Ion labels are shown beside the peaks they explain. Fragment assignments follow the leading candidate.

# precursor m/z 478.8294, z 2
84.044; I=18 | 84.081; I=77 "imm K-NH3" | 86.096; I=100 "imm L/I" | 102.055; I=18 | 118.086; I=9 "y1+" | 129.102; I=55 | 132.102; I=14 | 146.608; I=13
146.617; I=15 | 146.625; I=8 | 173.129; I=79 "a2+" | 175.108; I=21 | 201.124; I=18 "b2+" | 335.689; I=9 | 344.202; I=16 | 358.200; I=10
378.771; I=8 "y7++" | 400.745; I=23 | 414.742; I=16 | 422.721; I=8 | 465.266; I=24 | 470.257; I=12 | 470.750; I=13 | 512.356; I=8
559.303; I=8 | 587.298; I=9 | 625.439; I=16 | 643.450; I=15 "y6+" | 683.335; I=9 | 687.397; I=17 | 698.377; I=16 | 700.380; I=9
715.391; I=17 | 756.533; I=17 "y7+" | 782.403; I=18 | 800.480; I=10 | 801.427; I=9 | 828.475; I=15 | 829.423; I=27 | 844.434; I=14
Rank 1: SILKGVLKV
Certainty: 0.35
Next best: SIIKKLAAL (confidence 0.25)
The fragments do not clearly separate these candidates.
Precursor neutral mass: 955.644 Da

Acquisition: Sample organism: Homo sapiens. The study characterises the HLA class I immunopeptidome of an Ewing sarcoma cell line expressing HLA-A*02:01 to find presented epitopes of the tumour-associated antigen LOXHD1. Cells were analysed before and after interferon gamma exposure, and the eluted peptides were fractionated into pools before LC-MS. Recorded for this sample: run type: fraction series; strain: SK-N-MC expressing HLA-A*02:01; material: cells; health: Ewing sarcoma; treatment: interferon gamma; dose: 100 IU/mL; time: 24 h; extract: HLA class I peptides (bb7.2 immunoprecipitation); fraction: 5. No digest: the peptides were measured without adding a protease. Precursors were fragmented using HCD; instrument: Orbitrap Fusion.